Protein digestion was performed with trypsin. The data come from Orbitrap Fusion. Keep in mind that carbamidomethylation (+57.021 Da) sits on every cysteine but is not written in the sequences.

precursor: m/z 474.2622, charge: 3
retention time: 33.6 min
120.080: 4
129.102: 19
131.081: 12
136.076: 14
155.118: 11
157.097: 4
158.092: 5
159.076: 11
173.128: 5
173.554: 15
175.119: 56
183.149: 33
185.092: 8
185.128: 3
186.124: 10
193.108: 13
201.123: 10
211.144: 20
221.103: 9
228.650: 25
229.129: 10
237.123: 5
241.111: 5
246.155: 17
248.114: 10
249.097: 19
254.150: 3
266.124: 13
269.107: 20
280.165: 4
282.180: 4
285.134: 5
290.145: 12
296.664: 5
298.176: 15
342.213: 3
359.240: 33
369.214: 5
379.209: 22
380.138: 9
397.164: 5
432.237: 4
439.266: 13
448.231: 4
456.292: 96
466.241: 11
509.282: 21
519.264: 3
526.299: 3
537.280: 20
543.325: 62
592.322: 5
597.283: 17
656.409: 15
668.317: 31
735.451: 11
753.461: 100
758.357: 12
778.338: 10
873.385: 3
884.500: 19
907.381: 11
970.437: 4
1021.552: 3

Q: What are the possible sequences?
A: {"ASLQHMPLSPLAR": 0.99}

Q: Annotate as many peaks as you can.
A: 131.081 a2 | 157.097 SP-CO internal | 158.092 y1-NH3 | 159.076 b2 | 173.128 SL-CO internal | 175.119 y1 | 183.149 PL-CO internal | 185.092 SP internal | 185.128 LA internal | 201.123 SL internal | 211.144 PL internal | 228.650 y4++ | 229.129 y2-NH3 | 241.111 HM-CO internal | 246.155 y2 | 254.150 b3-H2O | 266.124 QH internal | 269.107 HM internal | 280.165 PLS-H2O internal | 282.180 PLA internal | 298.176 PLS internal | 342.213 y3-NH3 | 359.240 y3 | 369.214 SPLA internal | 379.209 LQH internal | 397.164 QHM internal | 439.266 y4-NH3 | 456.292 y4 | 466.241 SLQH internal | 509.282 a5 | 519.264 b5-H2O | 526.299 y5-NH3 | 537.280 b5 | 543.325 y5 | 656.409 y6 | 668.317 b6 | 735.451 y7-H2O | 753.461 y7 | 884.500 y8 | 1021.552 y9

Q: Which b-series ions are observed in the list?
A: b2, b5 and b6.